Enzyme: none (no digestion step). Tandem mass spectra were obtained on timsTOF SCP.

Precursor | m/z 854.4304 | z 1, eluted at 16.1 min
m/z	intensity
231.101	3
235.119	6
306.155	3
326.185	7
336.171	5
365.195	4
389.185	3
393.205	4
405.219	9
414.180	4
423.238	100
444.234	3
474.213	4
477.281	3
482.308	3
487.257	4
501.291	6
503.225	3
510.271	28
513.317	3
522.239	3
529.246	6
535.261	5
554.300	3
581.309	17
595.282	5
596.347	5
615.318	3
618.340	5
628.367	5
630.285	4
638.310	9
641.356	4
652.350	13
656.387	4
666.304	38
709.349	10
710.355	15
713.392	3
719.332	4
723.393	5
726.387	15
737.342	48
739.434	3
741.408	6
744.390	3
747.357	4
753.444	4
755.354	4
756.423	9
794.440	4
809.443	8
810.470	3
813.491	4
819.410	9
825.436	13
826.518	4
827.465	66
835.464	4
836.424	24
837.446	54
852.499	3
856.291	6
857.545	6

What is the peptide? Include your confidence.
AMAASPHAV
Match confidence: 0.99
Alternative assignments: none in contention

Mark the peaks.
- y3 +HAV, 326.185
- y4 +P, 423.238
- y5 +S, 510.271
- y6 +A, 581.309
- y7 +A, 652.350
- b6, 529.246
- b7 +H, 666.304
- b8 +A, 737.342
- b5-H2O, 414.180
- b8-H2O, 719.332
- a7, 638.310
- a8, 709.349
- precursor-H2O, 836.424
- int. PH, 235.119
- int. PHA, 306.155

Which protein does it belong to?
Heterogeneous nuclear ribonucleoprotein A0 (HNRNPA0, Q13151), residues 64 to 72.

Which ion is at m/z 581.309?
The peak at m/z 581.309 belongs to y6, i.e. the last 6 residues (ASPHAV), charge 1+.

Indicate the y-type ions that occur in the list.
y3, y4, y5, y6 and y7.